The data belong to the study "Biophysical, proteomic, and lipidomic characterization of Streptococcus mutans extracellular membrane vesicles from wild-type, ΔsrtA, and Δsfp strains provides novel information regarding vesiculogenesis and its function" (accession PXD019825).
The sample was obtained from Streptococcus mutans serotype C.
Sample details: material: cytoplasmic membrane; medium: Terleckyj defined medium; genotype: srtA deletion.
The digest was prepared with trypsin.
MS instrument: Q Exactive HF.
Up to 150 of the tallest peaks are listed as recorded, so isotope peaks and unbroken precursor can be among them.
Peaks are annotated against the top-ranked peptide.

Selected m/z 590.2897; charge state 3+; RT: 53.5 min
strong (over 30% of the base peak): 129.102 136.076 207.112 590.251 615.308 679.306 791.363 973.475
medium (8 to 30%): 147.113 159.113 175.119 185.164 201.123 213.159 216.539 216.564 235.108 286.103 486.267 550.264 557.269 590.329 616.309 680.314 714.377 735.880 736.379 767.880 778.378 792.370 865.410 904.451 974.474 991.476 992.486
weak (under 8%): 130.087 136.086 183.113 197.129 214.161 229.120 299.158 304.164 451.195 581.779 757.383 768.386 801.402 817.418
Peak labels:
* 136.076 = imm. Y
* 207.112 = a2
* 679.306 = y5
* 615.308 = y5-CH4SO
* 791.363 = b7
* 973.475 = b9-H2O
* 175.119 = y1
* 735.880 = y13-CH4SO 2+
* 736.379 = y13-CH4SO 2+ iso1
* 991.476 = b9
* 486.267 = y4-CH4SO
* 550.264 = y4
* 201.123 = int. LS
* 714.377 = y6-CH4SO
* 974.474 = b9-H2O iso1
* 767.880 = y13 2+
* 778.378 = y6
* 235.108 = b2
* 904.451 = b8
* 865.410 = y7
* 616.309 = y5-CH4SO iso1
* 992.486 = b9 iso1
* 792.370 = b7 iso1
* 680.314 = y5 iso1
* 451.195 = y3
* 183.113 = int. LS-H2O
* 229.120 = int. LD
* 768.386 = y13 2+ iso1
* 304.164 = y2
Likeliest peptide: AYLDRGDLSVEVM[Oxidation]ER 99%
Molecular formula: C74H121N21O27S
Monoisotopic mass: 1767.8461 Da
Precursor error: +0.6 ppm
Explained intensity: 70%
Backbone bonds with an ion: 9 of 14
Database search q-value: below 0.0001
Protein match: Glucose-1-phosphate thymidylyltransferase (rmlA, P95778)
Residues: 203-217
Organism: Streptococcus mutans
Precursor neutral mass: 1767.847 Da